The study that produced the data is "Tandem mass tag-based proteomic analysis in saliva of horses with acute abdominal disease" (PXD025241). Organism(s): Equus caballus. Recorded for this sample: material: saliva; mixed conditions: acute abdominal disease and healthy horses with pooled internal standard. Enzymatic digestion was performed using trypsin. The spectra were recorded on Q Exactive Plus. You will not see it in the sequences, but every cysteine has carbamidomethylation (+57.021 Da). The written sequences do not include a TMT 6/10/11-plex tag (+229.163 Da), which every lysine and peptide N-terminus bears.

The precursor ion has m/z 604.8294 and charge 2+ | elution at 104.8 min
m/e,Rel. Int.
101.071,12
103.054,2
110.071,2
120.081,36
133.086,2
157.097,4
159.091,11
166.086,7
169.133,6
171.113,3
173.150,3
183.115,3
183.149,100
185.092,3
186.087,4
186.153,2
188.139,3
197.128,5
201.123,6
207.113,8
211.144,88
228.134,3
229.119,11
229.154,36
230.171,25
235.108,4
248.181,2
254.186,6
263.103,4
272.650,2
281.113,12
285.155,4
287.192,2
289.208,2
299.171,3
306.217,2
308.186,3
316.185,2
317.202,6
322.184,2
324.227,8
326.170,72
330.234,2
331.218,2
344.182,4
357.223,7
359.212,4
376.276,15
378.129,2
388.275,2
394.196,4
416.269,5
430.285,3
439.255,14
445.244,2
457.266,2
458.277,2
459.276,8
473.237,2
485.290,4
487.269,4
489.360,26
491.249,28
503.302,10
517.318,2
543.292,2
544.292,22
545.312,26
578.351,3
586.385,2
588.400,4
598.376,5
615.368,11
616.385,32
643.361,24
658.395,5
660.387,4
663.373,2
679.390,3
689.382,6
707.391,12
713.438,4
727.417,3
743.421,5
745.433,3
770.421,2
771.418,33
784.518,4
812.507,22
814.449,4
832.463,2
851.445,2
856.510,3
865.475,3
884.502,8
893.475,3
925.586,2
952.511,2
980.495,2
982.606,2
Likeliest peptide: GATFTWSPL
Confidence: low
Observed mass: 1207.644 Da
What each peak is: 229.154 y(2), 316.185 y(3), 851.445 y(7), 287.192 b(1), 459.276 b(3), 707.391 b(5), 893.475 b(6), 980.495 b(7), 211.144 y(2)-H2O, 689.382 b(5)-H2O, 330.234 a(2), 865.475 a(6), 952.511 a(7), 120.081 immonium F, 159.091 immonium W, 230.171 whole tag